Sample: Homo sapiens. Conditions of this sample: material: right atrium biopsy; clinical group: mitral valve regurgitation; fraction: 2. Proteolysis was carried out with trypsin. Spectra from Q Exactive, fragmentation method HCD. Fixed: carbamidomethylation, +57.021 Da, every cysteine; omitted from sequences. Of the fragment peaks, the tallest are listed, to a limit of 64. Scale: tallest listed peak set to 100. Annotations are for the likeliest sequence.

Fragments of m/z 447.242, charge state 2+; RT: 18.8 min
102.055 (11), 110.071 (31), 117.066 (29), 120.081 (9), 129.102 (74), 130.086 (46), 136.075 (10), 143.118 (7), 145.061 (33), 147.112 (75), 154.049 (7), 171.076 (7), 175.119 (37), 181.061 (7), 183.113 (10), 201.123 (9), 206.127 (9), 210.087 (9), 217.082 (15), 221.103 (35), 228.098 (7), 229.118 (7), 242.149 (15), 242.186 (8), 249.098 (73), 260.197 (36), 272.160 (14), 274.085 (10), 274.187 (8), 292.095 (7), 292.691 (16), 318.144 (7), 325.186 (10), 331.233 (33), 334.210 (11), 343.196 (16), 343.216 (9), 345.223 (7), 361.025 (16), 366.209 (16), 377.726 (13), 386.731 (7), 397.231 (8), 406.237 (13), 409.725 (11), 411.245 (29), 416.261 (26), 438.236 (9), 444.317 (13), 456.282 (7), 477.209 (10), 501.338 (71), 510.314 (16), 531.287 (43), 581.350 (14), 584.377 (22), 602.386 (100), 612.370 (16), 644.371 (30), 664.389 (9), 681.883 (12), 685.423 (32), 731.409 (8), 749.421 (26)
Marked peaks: 147.112 y(1); 260.197 y(2); 331.233 y(3); 444.317 y(4); 501.338 y(5); 602.386 y(6); 749.421 y(7); 145.061 b(2); 292.095 b(3); 129.102 y(1)-H2O; 130.086 y(1)-NH3; 242.186 y(2)-H2O; 584.377 y(6)-H2O; 292.691 y(6)-H2O^2; 685.423 y(7)-CH4SO; 731.409 y(7)-H2O; 366.209 y(7)-H2O^2; 409.725 y(8)-H2O^2; 228.098 b(3)-CH4SO; 274.085 b(3)-H2O; 117.066 a(2); 438.236 parent-H2O^2; 242.149 internal GLA; 272.160 internal TGL; 343.196 internal TGLA
Likeliest peptide: GSM(+15.99)TGLALK, almost certain, 99%
PTMs: oxidation on M3
Elemental formula: C37H68N10O13S
Theoretical neutral mass: 892.4688 Da
Cleavages seen: 7 of 8
Protein: Matrilin-2 (MATN2, O00339)
Taxon: Homo sapiens
Measured neutral mass: 892.469 Da
Order taken from the database: G1-S2